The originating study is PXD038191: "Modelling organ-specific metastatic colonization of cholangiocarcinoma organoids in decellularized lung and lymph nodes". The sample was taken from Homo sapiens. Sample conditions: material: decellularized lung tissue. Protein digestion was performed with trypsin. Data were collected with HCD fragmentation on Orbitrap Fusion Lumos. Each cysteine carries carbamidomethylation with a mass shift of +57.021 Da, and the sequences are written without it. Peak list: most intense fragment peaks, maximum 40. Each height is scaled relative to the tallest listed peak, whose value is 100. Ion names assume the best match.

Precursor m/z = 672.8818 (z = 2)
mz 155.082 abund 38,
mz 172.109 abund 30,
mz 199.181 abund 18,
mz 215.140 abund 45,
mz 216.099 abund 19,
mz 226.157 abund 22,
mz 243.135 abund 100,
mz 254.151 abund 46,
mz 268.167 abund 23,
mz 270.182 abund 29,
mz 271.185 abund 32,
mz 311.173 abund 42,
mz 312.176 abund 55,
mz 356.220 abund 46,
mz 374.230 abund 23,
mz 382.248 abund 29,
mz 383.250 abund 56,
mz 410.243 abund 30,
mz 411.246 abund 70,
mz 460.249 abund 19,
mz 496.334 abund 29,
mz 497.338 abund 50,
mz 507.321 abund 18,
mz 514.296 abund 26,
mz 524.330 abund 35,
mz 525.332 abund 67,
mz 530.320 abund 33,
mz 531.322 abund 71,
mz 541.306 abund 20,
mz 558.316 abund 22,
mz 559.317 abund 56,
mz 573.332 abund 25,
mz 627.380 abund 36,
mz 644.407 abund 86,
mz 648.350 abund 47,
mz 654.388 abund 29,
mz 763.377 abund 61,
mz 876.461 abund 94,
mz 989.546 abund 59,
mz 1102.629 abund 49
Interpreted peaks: y5 648.350, y6 +D 763.377, y7 +L 876.461, y8 +L 989.546, y9 +L 1102.629, b2 +LE 243.135, b3 +L 356.220, a2 215.140
Suggested sequence: LELLLDTWVSR 99%
PTMs: none
Precursor mass error: +3.1 ppm
Share of listed intensity explained: 30%
From protein: Beta-1,3-N-acetylglucosaminyltransferase manic fringe (MFNG, O00587)
Protein's organism: Homo sapiens
Measured neutral mass: 1343.749 Da